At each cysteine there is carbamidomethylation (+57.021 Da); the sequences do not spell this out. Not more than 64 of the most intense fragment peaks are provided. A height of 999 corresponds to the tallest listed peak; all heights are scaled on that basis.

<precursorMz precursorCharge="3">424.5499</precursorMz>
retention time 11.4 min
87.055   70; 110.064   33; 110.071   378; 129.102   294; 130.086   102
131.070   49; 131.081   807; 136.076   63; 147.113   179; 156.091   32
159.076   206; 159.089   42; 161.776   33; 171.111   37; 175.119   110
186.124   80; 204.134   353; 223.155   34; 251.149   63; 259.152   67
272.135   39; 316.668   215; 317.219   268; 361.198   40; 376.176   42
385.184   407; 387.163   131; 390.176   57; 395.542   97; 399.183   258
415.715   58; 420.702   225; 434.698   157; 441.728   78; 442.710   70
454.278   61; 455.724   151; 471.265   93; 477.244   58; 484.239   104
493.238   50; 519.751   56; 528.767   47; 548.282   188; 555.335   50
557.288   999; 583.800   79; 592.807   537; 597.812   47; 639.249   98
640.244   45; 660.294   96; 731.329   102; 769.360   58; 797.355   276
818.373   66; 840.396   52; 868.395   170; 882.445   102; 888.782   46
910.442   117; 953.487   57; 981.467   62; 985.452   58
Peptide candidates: {"SAGDRETTHLGK": "99%"}
Molecular formula: C51H86N18O20 | Calculated monoisotopic mass: 1270.6266 Da | Mass error: +1.0 ppm | Explained intensity: 55% | Backbone bonds with an ion: 9 of 11 | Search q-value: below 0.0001 | Protein: Ribosomal L1p/L10e family protein (TGME49_314750, A0A125YLK2) | Taxon: Toxoplasma gondii | Measured neutral mass: 1270.628 Da | Order not fixed by the main ion series: R5-T7
Marked peaks:
147.113,y1+
204.134,y2+
317.219,y3+
454.278,y4+
555.335,y5+
471.265,y8++
528.767,y9++
557.288,y10++
592.807,y11++
395.542,y11+++
159.076,b2+
818.373,b8+
129.102,y1-H2O+
130.086,y1-NH3+
186.124,y2-H2O+
548.282,y10-H2O++
583.800,y11-H2O++
131.081,a2+
223.155,HL-CO internal
251.149,HL internal
272.135,DR internal
110.071,H immonium

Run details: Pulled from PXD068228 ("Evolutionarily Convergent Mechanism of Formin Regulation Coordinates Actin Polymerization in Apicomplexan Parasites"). The sample was taken from Toxoplasma gondii ME49. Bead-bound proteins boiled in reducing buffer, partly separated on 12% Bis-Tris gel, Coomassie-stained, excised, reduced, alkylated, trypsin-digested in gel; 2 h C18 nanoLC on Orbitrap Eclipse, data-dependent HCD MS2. Recorded for this sample: strain: ME49; extract: in-gel tryptic digest. The digesting enzyme was trypsin. Spectrometer: Orbitrap Eclipse.